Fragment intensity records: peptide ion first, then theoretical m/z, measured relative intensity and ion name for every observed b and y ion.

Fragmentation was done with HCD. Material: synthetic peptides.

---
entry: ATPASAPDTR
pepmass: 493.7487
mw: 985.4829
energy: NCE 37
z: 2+
peak_mz: [173.092, 175.119, 276.167, 391.194, 407.706, 428.214, 488.246, 559.283, 646.315, 717.353, 814.405]
y: [9, 7, 51, 2, 20, 3, 41, 17, 100, 69, 35]
assignment: ["b2", "y1", "y2", "y3", "y8++", "b5", "y4", "y5", "y6", "y7", "y8"]

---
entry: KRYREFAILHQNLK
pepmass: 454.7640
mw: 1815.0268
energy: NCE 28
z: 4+
peak_mz: [147.113, 320.182, 374.240, 438.919, 476.262, 481.605, 502.298, 519.620, 532.804, 542.319, 557.314, 563.318, 589.346, 639.357, 657.875]
y: [31, 23, 8, 15, 31, 38, 31, 100, 62, 8, 23, 23, 85, 15, 23]
assignment: ["y1", "y5++", "y3", "b10+++", "b7++", "b11+++", "y4", "b12+++", "b8++", "y9++", "b13+++", "y13+++", "b9++", "y5", "b10++"]

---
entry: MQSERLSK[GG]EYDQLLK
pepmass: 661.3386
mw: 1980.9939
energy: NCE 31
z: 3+
peak_mz: [147.113, 260.106, 260.197, 347.138, 373.281, 501.340, 537.772, 575.809, 602.293, 616.366, 619.325, 632.282, 741.338, 745.366, 753.917, 779.430, 818.439, 832.398, 861.955, 908.472, 925.984, 1150.610]
y: [10, 17, 10, 2, 3, 6, 1, 2, 1, 4, 1, 2, 2, 2, 3, 10, 7, 3, 100, 12, 29, 1]
assignment: ["y1", "b2", "y2", "b3", "y3", "y4", "b8++", "y8++", "b9++", "y5", "y9++", "b5", "b11++", "b6", "y11++", "y6", "y12++", "b7", "y13++", "y7", "y14++", "y8"]

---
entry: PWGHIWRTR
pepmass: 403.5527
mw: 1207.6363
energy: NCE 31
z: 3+
peak_mz: [175.119, 276.167, 284.139, 366.219, 434.749, 463.259, 556.299, 618.347, 731.431]
y: [21, 4, 4, 1, 10, 70, 100, 6, 6]
assignment: ["y1", "y2", "b2", "y5++", "y6++", "y7++", "y8++", "y4", "y5"]

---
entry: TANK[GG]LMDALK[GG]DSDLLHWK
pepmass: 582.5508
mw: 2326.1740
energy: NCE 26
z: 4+
peak_mz: [147.113, 173.092, 321.682, 333.192, 348.713, 387.202, 444.716, 449.743, 456.914, 470.251, 480.593, 507.256, 518.935, 529.273, 562.615, 600.310, 628.325, 642.357, 681.023, 684.867, 719.037, 720.386, 742.716, 773.397, 777.899, 816.388, 843.419, 872.930, 888.424, 898.478, 899.961, 959.461, 1013.505]
y: [7, 29, 7, 14, 9, 5, 7, 8, 5, 15, 16, 9, 12, 8, 11, 6, 39, 30, 15, 30, 74, 33, 13, 8, 100, 9, 42, 7, 7, 5, 9, 6, 12]
assignment: ["y1", "b2", "b5++", "y2", "y5++", "b6++", "b7++", "y7++", "y10+++", "y3", "y11+++", "y8++", "y12+++", "b4", "y13+++", "y14+++", "y9++", "b5", "y15+++", "y10++", "y16+++", "y11++", "y17+++", "b6", "y12++", "b13++", "y13++", "b14++", "b7", "y7", "y14++", "b8", "y8"]

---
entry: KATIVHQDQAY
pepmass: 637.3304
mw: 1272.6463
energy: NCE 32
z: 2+
peak_mz: [182.081, 200.139, 253.118, 301.187, 389.732, 414.271, 447.246, 496.204, 511.275, 513.340, 546.793, 624.262, 650.398, 761.321, 778.457, 860.390, 893.484, 973.474, 1021.543, 1074.521, 1092.580, 1145.559]
y: [53, 25, 24, 6, 9, 11, 56, 2, 100, 20, 69, 7, 36, 40, 14, 14, 40, 6, 12, 19, 10, 15]
assignment: ["y1", "b2", "y2", "b3", "b7++", "b4", "b8++", "y4", "b9++", "b5", "b10++", "y5", "b6", "y6", "b7", "y7", "b8", "y8", "b9", "y9", "b10", "y10"]